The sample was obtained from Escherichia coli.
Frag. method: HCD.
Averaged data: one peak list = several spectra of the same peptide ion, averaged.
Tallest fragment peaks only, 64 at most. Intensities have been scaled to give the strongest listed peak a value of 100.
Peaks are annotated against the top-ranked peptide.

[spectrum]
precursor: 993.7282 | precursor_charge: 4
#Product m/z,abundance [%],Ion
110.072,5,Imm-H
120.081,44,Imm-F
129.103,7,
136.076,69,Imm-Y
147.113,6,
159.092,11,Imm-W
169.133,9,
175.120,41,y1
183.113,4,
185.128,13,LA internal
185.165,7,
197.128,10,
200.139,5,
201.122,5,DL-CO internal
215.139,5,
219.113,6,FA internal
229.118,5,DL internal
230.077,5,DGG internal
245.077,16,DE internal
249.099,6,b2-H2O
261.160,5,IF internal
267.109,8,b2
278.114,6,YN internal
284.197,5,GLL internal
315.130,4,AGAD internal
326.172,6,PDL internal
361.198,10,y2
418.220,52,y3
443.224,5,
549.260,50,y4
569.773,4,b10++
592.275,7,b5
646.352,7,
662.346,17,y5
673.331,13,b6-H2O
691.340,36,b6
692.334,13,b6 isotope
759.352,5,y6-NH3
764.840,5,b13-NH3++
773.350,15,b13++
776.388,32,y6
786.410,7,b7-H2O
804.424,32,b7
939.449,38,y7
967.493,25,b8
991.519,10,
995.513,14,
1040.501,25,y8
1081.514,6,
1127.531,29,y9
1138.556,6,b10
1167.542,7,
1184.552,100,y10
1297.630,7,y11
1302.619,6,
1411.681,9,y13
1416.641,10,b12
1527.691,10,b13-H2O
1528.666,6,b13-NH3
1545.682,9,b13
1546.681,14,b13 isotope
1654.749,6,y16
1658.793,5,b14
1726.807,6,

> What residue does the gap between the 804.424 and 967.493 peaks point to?
The gap comes to 163.069. The residue that fits is tyrosine (Y), residue mass 163.063.

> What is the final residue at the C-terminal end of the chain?
R, that is, arginine.

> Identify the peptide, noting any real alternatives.
EHPDLVLYNGYDEIFASGLLAGADGGIGSTYNIMGWR (prob. 0.99)

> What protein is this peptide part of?
N-acetylneuraminate lyase (nanA, P0A6L4), residues 180 to 216.